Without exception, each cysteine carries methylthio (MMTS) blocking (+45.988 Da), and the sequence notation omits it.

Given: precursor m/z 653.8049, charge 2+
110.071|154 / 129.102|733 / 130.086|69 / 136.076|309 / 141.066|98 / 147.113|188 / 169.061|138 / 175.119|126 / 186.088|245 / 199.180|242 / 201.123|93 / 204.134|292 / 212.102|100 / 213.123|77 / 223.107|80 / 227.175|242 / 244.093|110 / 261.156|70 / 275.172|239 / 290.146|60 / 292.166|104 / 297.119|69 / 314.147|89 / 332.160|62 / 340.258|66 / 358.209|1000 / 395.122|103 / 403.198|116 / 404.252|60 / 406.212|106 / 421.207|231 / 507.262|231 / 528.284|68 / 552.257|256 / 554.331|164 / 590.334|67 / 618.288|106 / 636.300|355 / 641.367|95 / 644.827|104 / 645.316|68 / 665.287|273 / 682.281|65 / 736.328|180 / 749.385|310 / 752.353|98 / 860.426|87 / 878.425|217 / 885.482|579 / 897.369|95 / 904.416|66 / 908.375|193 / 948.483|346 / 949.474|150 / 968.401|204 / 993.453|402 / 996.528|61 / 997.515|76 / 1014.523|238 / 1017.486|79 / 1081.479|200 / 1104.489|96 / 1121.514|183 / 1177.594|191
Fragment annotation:
129.102: y1-H2O
130.086: y1-NH3
147.113: y1
169.061: b2-NH3
186.088: b2
204.134: y2
275.172: y3
297.119: b3-NH3
314.147: b3
406.212: y4
507.262: y5
552.257: y10-H2O²⁺
618.288: y11²⁺
636.300: y6
749.385: y7
860.426: y8-H2O
878.425: y8
993.453: y9
1104.489: y10-NH3
1121.514: y10
Possible identities:
* ANQDELETMAGK - 0.99
Molecular formula: C52H87N15O22S | Calculated monoisotopic mass: 1305.5871 Da | Error: +6.2 ppm | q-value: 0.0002 | Protein: Collagen alpha-5(VI) chain (Col6a5, A0A0G2JTX7) | Protein's organism: Rattus norvegicus | Neutral mass: 1305.595 Da | Residues whose order the peaks leave open: none
Probable second peptide in the scan: KYEPFSPVPGGK, charge 2, m/z 653.35; its peaks: y3 261.156, b2 292.166, y4 358.209, b3 421.207, y6 554.331, y7 641.367, y9 885.482, b8 948.483, y10 1014.523, y11 1177.594

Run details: The sample comes from Rattus norvegicus. The sample: strain: BXH6 recombinant inbred; material: liver; genotype: wild type. Digestion of the proteins employed trypsin. Fragmentation: HCD; instrument: Orbitrap Exploris 480.